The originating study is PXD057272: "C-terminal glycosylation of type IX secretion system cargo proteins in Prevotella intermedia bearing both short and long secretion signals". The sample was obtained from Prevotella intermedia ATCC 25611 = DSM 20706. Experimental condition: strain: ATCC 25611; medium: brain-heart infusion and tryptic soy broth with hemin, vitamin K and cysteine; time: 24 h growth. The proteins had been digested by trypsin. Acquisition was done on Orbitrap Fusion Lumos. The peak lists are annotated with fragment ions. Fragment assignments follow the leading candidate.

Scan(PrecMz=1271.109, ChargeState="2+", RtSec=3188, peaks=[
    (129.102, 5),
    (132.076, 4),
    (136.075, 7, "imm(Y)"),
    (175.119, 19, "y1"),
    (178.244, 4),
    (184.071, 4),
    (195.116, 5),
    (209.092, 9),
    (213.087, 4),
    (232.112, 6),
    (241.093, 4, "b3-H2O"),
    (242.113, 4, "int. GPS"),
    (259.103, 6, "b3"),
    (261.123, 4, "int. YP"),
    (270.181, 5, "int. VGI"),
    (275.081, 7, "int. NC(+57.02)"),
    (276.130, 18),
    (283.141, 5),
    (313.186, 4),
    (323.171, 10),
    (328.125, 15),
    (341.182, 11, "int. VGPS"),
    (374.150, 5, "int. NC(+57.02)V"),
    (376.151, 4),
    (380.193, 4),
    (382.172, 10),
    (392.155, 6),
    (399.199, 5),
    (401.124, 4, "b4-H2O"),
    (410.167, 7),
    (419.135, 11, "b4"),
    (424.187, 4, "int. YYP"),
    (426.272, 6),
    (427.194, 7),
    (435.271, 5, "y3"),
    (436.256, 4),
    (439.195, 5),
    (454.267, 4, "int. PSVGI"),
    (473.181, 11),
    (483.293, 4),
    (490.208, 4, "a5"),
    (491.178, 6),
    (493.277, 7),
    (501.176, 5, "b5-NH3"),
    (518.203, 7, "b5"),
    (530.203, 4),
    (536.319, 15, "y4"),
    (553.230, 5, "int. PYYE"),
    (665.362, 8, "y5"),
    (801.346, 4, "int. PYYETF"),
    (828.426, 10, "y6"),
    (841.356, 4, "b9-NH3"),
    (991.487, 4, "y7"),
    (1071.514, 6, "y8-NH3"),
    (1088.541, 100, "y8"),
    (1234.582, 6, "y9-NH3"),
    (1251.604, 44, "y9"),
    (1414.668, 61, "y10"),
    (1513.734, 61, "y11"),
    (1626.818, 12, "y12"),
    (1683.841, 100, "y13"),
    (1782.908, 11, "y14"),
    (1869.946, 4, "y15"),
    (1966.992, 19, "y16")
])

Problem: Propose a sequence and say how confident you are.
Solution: GSNC(+57.02)VGPSVGIVYYPYYETFIR (prob. 99%)

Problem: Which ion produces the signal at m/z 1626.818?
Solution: m/z 1626.818 corresponds to y12, i.e. the last 12 residues (IVYYPYYETFIR), charge 1+.

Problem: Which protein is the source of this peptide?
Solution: Lipid A 3-O-deacylase (PIOMA14_II_0639, A0A0T7APU9), residues 224 to 245 (other genes whose proteins hold it: 9).

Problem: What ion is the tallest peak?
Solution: The peak at m/z 1088.541 is y8: the last 8 residues (PYYETFIR), charge 1+.

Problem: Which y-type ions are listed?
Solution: y1, y3, y4, y5, y6, y7, y8, y9, y10, y11, y12, y13, y14, y15 and y16.